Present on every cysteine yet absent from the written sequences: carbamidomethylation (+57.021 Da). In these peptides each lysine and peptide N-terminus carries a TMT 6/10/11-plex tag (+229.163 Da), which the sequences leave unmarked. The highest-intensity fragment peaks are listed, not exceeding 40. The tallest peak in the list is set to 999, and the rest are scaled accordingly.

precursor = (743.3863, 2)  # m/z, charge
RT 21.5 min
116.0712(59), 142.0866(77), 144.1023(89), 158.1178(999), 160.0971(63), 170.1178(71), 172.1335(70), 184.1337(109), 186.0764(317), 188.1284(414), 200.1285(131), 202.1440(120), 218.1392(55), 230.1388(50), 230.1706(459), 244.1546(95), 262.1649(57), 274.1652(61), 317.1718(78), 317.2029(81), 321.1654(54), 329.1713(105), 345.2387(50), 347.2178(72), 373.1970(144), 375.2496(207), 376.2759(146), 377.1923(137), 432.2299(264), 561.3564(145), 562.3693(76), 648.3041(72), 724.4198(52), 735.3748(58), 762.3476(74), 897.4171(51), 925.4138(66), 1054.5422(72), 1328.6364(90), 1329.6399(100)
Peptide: SN(deam)SENYGQK
Conf.: secure, 99%
Matched intensity: 27%; Backbone bonds with an ion: 6 of 8; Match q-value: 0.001; Protein: Cardiomyopathy-associated protein 5 (Cmya5, Q70KF4); Observed mass: 1484.758 Da; Residues the ladder does not order: S3-E4, G7-Q8
Ion assignments: y1 at 376.2759 | y3 at 561.3564 | y4 at 724.4198 | y7 at 1054.5422 | b1 at 317.2029 | b2 at 432.2299 | b4 at 648.3041 | b5 at 762.3476 | b6 at 925.4138 | a6 at 897.4171 | whole tag at 230.1706

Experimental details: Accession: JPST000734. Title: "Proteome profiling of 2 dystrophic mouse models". Sample organism: Mus musculus. Experimental condition: strain: C57BL/6 background; material: tibialis anterior muscle; health: mixed: healthy and Duchenne muscular dystrophy models; time: 16 weeks of age; multiplexed genotypes: wild type, mdx, mdx52 (3 mice each); fraction: IEF fraction 35. Proteolytic enzyme: trypsin. Acquisition details: instrument Q Exactive, fragmentation HCD.